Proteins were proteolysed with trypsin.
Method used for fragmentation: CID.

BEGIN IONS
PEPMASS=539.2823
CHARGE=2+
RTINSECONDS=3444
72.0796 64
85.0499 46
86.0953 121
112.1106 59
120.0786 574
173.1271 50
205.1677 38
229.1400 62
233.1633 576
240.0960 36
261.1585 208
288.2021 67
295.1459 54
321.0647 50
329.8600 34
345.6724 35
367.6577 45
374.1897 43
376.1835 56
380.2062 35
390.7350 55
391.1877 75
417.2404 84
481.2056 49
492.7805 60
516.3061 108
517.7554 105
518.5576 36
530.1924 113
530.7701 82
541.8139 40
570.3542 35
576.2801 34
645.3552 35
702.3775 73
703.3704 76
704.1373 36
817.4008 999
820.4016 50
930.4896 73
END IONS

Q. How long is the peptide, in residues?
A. 9 residues long.

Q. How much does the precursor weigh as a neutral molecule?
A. Evaluating 2 × (m/z − 1.00728) gives 1076.550 Da.

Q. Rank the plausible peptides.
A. FLDGEVEIR
P(correct): 0.99

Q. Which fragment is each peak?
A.
817.4008: y(7)
233.1633: a(2)
120.0786: Imm-F
261.1585: b(2)
86.0953: Imm-L/I
516.3061: y(4)
417.2404: y(3)
530.7701: precursor-NH3++
930.4896: y(8)
702.3775: y(6)
288.2021: y(2)
72.0796: Imm-V
376.1835: b(3)
645.3552: y(5)

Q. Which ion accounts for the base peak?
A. The peak at m/z 817.4008 is assigned to y(7), which represents the last 7 residues (DGEVEIR), charge 1+.

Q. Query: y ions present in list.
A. y2, y3, y4, y5, y6, y7 and y8.

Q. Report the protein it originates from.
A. Hsp20 type chaperone (hsp20, I3R2I7), residues 61 to 69.

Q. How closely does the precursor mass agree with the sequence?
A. Theoretical m/z = 539.2824, thus error = -0.2 ppm.